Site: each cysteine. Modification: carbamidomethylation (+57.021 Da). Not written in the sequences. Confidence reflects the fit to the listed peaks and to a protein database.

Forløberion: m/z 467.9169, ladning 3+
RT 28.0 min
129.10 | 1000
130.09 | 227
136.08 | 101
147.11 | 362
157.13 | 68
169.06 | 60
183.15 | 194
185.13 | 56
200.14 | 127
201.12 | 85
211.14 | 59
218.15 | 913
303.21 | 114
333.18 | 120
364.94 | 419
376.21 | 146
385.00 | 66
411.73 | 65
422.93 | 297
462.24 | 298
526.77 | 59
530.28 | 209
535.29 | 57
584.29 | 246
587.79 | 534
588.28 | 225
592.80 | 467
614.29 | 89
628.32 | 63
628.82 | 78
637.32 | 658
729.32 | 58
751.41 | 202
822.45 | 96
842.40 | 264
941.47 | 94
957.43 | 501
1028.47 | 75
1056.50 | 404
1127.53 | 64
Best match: KVDLDRLNDDAK (prob. 99%)
Modifications: none | Calculated mass: 1400.7260 Da | Precursor error: +2.1 ppm | Explained intensity: 60% | Source protein: Platelet-derived growth factor D (PDGFD, Q9GZP0) | Location: 257-268 | Taxon: Homo sapiens | Residues whose order the peaks leave open: L4-D9
Ion assignments:
129.10: y1-H2O
218.15: y2
637.32: y11(2+)
587.79: y10(2+)
592.80: b10(2+)
147.11: y1
462.24: parent-NH3(3+)
584.29: b10-NH3(2+)
130.09: y1-NH3
530.28: y9(2+)
200.14: y2-H2O
333.18: y3
201.12: y2-NH3
628.82: b11(2+) isotope
628.32: b11(2+)
526.77: b9-NH3(2+)
211.14: b2-NH3
535.29: b9(2+)

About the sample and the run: The sample originates from Homo sapiens. For these spectra the fragmentation method was HCD.